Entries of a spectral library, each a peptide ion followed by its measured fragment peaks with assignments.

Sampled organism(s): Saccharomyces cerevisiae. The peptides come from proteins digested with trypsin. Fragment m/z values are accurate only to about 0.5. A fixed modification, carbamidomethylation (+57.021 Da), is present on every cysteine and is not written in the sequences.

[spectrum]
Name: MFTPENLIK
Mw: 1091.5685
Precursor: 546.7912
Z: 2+
Product m/z;Abundance;annotation
251.16;40;a2
279.16;16;b2
355.28;7;y3-H2O
357.26;25;y6(2+)
380.21;17;b3
407.78;10;y7(2+)
408.28;12;
426.28;19;
442.23;10;
454.27;21;
472.30;12;y8-H2O(2+)
487.36;11;y4
537.82;9;precursor-H2O(2+)
538.32;20;
538.83;11;
550.32;7;
555.32;8;
556.32;7;
567.35;9;
571.29;7;
616.41;12;y5
617.41;7;
668.40;12;
669.40;10;
684.37;8;
702.33;7;b6-H2O
713.43;9;
713.46;100;y6
714.46;49;y6 iso1
715.46;8;
770.48;9;
814.50;77;y7
815.40;6;
815.50;32;
816.52;7;
824.48;7;
836.49;8;
961.58;13;y8
962.57;10;y8 iso1
962.59;7;
ID confidence: high, 99%

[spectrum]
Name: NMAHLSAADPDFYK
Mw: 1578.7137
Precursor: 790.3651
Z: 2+
Product m/z;Abundance;annotation
215.14;7;
218.14;8;a2
426.23;11;a4
454.22;29;b4
455.23;17;
457.29;12;y3
539.32;10;a5
562.29;11;b11(2+)
567.31;38;b5
568.31;14;b5 iso1
632.34;33;y11(2+)
632.84;19;
633.35;7;
653.36;8;
655.34;9;
667.85;7;y12(2+)
668.36;13;
669.36;100;y5
670.36;32;y5 iso1
671.37;8;
678.33;8;
678.37;21;
678.88;18;
689.87;77;
690.37;55;
690.87;22;
691.38;7;
699.36;7;
726.39;7;
733.88;8;
767.39;7;y6-NH3
781.89;12;
782.89;16;
784.39;10;y6
792.40;15;
792.91;10;
911.44;32;b9
912.43;12;b9 iso1
1013.51;7;y9
1014.49;8;
ID confidence: high, 99%

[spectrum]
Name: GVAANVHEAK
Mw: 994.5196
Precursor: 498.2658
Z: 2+
Product m/z;Abundance;annotation
228.18;24;b3
267.15;7;
315.18;10;
329.22;10;y3-H2O
347.21;7;y3
349.23;9;y6(2+)
366.22;8;
396.23;7;b5-NH3
411.75;8;
414.24;8;
420.26;49;y8(2+)
421.27;8;
422.26;10;
423.24;7;
427.73;11;
448.27;11;
465.29;9;
466.28;10;y4-H2O
484.29;66;y4
485.29;13;y4 iso1
489.75;7;
489.80;9;
493.29;11;
494.30;11;
551.30;28;
583.34;8;
583.36;28;y5
622.33;27;
649.38;8;b7
693.37;23;
697.40;64;y6
698.40;31;y6 iso1
710.37;16;
751.41;7;y7-NH3
768.44;38;y7
769.43;18;y7 iso1
821.46;11;y8-H2O or a9
839.47;100;y8
840.48;35;y8 iso1
952.41;7;
ID confidence: high, 99%

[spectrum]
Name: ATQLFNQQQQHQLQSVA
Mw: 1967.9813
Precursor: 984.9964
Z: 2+
Product m/z;Abundance;annotation
283.18;20;b3-H2O
297.20;14;
386.25;19;a4 or y4-H2O
387.23;20;y4-NH3
403.24;22;
404.25;51;y4
414.28;32;b4
561.34;30;b5
645.39;17;y6
645.83;14;
686.40;13;
726.88;25;b12(2+)
782.45;44;y7
783.45;27;y7 iso1
792.94;15;
796.42;26;
838.46;23;
839.45;19;
839.95;28;
847.46;100;b14(2+)
847.96;92;
882.97;46;
890.98;49;b15(2+)
891.48;39;
891.98;19;
909.49;14;
926.01;17;
927.53;14;
931.51;85;b8
932.00;77;
932.51;57;
932.99;14;
933.50;26;
940.51;34;b16(2+) or y16-H2O(2+)
941.01;43;
976.03;13;precursor-H2O(2+)
976.52;14;
977.02;19;
977.53;34;
1059.56;16;b9
ID confidence: high, 99%